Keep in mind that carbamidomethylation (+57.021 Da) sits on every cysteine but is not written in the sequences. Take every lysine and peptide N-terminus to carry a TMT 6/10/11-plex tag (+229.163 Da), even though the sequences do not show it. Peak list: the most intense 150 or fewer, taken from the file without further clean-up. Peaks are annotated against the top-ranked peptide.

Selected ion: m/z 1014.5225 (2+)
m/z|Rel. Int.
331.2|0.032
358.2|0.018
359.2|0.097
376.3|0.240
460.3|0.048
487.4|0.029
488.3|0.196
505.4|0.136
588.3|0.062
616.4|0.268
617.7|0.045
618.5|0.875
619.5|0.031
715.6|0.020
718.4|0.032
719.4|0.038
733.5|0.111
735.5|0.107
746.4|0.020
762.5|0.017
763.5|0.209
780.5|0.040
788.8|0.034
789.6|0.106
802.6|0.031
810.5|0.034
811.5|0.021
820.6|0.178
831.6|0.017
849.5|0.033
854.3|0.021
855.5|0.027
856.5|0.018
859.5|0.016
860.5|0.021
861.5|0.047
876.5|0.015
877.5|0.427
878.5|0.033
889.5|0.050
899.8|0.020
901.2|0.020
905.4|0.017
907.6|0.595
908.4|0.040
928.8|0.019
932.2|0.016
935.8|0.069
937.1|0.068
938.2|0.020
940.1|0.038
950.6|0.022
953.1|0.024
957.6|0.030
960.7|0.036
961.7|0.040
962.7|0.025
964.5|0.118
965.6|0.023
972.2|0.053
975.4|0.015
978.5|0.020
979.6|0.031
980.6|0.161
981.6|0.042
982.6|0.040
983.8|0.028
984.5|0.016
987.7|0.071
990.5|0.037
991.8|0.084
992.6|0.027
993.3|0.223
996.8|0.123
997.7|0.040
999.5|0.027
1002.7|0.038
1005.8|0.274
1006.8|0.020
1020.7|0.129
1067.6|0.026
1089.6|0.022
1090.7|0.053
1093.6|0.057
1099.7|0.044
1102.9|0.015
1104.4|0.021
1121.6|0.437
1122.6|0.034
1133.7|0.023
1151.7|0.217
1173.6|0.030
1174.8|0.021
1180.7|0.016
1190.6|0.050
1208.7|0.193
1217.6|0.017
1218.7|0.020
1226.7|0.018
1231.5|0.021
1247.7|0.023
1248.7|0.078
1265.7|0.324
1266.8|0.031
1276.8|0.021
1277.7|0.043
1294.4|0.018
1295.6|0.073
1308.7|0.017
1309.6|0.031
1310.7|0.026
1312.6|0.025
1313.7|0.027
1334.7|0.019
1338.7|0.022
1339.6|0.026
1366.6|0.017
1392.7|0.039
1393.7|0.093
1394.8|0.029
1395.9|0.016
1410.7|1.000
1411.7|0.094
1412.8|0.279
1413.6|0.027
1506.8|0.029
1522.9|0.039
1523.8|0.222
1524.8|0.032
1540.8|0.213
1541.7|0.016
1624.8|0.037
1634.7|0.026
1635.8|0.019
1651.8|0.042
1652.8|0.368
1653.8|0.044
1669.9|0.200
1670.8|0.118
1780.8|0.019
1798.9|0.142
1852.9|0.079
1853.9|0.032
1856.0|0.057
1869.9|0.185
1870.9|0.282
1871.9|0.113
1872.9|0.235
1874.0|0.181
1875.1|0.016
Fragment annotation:
376.3	y1
505.4	y2
618.5	y3
733.5	y4
820.6	y5
907.6	y6
1020.7	y7
1151.7	y8
1265.7	y9
1412.8	y10
1540.8	y11
1669.9	y12
359.2	b1
488.3	b2
616.4	b3
763.5	b4
877.5	b5
1121.6	b7
1208.7	b8
1295.6	b9
1410.7	b10
1523.8	b11
1652.8	b12
487.4	y2-18
802.6	y5-18
889.5	y6-18
1002.7	y7-18
1133.7	y8-18
1247.7	y9-18
1248.7	y9-17
1522.9	y11-18
1651.8	y12-18
746.4	b4-17
860.5	b5-17
990.5	b6-18
1190.6	b8-18
1277.7	b9-18
1392.7	b10-18
1393.7	b10-17
1506.8	b11-17
1634.7	b12-18
331.2	a1
460.3	a2
735.5	a4
849.5	a5
980.6	a6
1093.6	a7
1624.8	a12
1005.8	parent-18^2
619.5	y3 13C
878.5	b5 13C
908.4	y6 13C
1122.6	b7 13C
1266.8	y9 13C
1411.7	b10 13C
1413.6	y10 13C
1524.8	b11 13C
1541.7	y11 13C
1653.8	b12 13C
1670.8	y12 13C
Plausible peptides:
- EEQFNMLSSDLEK (99%)
PTMs: only the fixed ones; Molecular formula: C82[13C]8H144N18[15N]2O30S; Monoisotopic mass: 2027.0287 Da; Explained intensity: 69%; Cleavages seen: 12 of 12; Organism: Homo sapiens; Precursor neutral mass: 2027.030 Da

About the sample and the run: The analysed material came from Homo sapiens. Urea lysis, reduction/alkylation, methanol/chloroform precipitation, LysC/trypsin digestion, TMT 11-plex labelling, high-pH reversed-phase fractionation into 24 pooled fractions; nanoLC 190 min gradient on Orbitrap Fusion Lumos. Conditions of this sample: run type: fraction series; strain: Jurkat; material: cells; health: T-cell acute lymphoblastic leukemia cell line; time: 4 hours; tmt channels: vehicle (DMSO) x3, ALV1 1 µM, ALV2 1 µM; fraction: 15. Peptides were generated by digestion with trypsin. Acquisition: CID on Orbitrap Fusion Lumos. Low-resolution MS/MS; allow 0.5 m/z on fragment masses.